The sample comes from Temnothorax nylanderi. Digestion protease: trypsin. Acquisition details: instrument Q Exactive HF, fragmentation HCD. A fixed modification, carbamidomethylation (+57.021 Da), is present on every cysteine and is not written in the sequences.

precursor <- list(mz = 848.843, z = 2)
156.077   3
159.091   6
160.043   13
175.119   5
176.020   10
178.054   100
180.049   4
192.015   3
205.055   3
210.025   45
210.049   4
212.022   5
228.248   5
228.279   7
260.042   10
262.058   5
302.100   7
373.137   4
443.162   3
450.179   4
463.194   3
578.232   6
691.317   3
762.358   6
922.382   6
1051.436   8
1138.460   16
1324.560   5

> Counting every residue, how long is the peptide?
It has 14 residues.

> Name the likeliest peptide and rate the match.
  DGEAWSECAIQCDR, 0.99

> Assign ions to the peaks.
159.091 imm. W, 175.119 y1, 302.100 b3, 373.137 b4, 450.179 y3, 578.232 y4, 691.317 y5, 762.358 y6, 922.382 y7, 1051.436 y8, 1138.460 y9, 1324.560 y10

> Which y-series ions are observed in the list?
y1, y3, y4, y5, y6, y7, y8, y9 and y10.

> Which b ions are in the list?
b3 and b4.

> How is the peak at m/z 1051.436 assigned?
m/z 1051.436 is assigned as y8, that is, the last 8 residues (ECAIQCDR), charge 1+.

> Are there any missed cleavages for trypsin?
It has none.